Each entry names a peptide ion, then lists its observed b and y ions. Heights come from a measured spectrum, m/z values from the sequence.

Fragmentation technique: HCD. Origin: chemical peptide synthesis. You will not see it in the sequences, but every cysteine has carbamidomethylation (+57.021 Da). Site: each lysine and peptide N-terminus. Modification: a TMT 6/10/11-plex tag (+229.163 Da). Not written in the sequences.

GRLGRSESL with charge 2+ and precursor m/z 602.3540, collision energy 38
132.102	90 "y(1)"
219.134	310 "y(2)"
287.192	130 "b(1)"
385.253	519 "b(5)(2+)"
428.769	240 "b(6)(2+)"
443.293	230 "b(2)"
493.291	999 "b(7)(2+)"
536.807	919 "b(8)(2+)"
613.398	180 "b(4)"
648.331	310 "y(6)"
761.415	290 "y(7)"

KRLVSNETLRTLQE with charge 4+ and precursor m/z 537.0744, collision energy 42
148.060	799 "y(1)"
248.515	330 "b(2)(3+)"
286.209	60 "b(3)(3+)"
294.218	180 "b(1)(2+)"
319.232	50 "b(4)(3+)"
348.243	120 "b(5)(3+)"
372.268	290 "b(2)(2+)"
386.257	340 "b(6)(3+)"
428.810	100 "b(3)(2+)"
429.271	709 "b(7)(3+)"
462.954	380 "b(8)(3+)"
478.344	90 "b(4)(2+)"
500.648	140 "b(9)(3+)"
521.860	280 "b(5)(2+)"
552.682	999 "b(10)(3+)"
578.882	879 "b(6)(2+)"
586.365	410 "b(11)(3+)"
624.059	380 "b(12)(3+)"
643.403	599 "b(7)(2+)"
646.352	120 "y(5)"
666.746	110 "b(13)(3+)"
693.927	440 "b(8)(2+)"
750.469	360 "b(9)(2+)"
860.484	210 "y(7)"

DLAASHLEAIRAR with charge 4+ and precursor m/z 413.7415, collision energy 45
175.119	180 "y(1)"
246.156	100 "y(2)"
258.174	10 "y(4)(2+)"
293.693	140 "y(5)(2+)"
322.526	70 "y(8)(3+)"
345.197	999 "b(1)"
351.537	10 "y(9)(3+)"
358.214	110 "y(6)(2+)"
402.257	20 "y(3)"
412.727	10 "b(6)(2+)"
414.756	280 "y(7)(2+)"
458.281	649 "b(2)"
483.286	50 "y(8)(2+)"
515.341	10 "y(4)"
526.802	20 "y(9)(2+)"
529.318	480 "b(3)"
562.320	10 "y(10)(2+)"
586.378	50 "y(5)"
600.355	150 "b(4)"
654.381	10 "y(12)(2+)"
687.387	60 "b(5)"
715.421	50 "y(6)"
828.505	30 "y(7)"

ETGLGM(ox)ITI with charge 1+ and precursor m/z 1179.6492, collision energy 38
233.150	40 "y(2)"
359.213	589 "b(1)"
460.260	350 "b(2)"
517.282	779 "b(3)"
630.366	569 "b(4)"
687.387	999 "b(5)"
834.423	160 "b(6)"
947.507	20 "b(7)"
1048.555	10 "b(8)"

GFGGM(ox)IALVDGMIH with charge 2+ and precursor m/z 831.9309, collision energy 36
156.077	999 "y(1)"
269.161	220 "y(2)"
287.192	50 "b(1)"
434.260	40 "b(2)"
457.223	60 "y(4)"
491.282	20 "b(3)"
548.303	50 "b(4)"
572.250	30 "y(5)"
695.338	110 "b(5)"
808.422	50 "b(6)"
879.460	110 "b(7)"
992.544	80 "b(8)"
1091.612	20 "b(9)"
1206.639	20 "b(10)"
1263.661	30 "b(11)"
1394.701	40 "b(12)"

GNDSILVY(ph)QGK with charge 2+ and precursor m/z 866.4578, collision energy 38
287.192	120 "b(1)"
376.276	330 "y(1)"
401.235	140 "b(2)"
433.297	360 "y(2)"
516.262	999 "b(3)"
561.356	260 "y(3)"
603.294	400 "b(4)"
716.378	490 "b(5)"
804.385	390 "y(4)"
829.462	470 "b(6)"
903.454	160 "y(5)"
928.530	330 "b(7)"
1016.538	240 "y(6)"
1129.622	60 "y(7)"
1171.560	110 "b(8)"
1216.654	130 "y(8)"
1299.618	50 "b(9)"